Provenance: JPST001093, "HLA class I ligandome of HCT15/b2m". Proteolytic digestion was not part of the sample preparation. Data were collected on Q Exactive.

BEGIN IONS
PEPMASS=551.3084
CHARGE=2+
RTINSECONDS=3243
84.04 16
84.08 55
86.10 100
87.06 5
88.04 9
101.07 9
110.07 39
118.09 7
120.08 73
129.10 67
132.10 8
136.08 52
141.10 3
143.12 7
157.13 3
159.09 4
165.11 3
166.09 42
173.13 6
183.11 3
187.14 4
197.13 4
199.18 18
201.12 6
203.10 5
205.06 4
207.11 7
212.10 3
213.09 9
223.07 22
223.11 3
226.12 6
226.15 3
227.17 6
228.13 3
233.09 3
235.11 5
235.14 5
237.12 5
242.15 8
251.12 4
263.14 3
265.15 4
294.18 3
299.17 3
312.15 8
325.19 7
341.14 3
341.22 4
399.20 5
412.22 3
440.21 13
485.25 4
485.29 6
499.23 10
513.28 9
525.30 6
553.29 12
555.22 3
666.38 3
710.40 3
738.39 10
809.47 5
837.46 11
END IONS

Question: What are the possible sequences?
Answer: VYLHPGAVVF (highly likely, 95%)

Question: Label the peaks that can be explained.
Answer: 86.10 [imm L/I], 110.07 [imm H], 120.08 [imm F], 136.08 [imm Y], 166.09 [y_1], 226.12 [int. PGA], 228.13 [int. GAV], 235.14 [a_2], 263.14 [b_2], 265.15 [y_2], 325.19 [int. PGAV], 485.29 [a_4], 513.28 [b_4], 710.40 [a_7], 738.39 [b_7], 809.47 [a_8], 837.46 [b_8]

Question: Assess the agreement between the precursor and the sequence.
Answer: A theoretical m/z of 551.3082 puts the error at +0.3 ppm.

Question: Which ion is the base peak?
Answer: The peak at m/z 86.10 is assigned to imm L/I, which represents the immonium ion of leucine or isoleucine.

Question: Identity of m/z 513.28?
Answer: The ion observed at m/z 513.28 is b_4. It represents the first 4 residues (VYLH), charge 1+.

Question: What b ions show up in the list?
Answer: b2, b4, b7 and b8.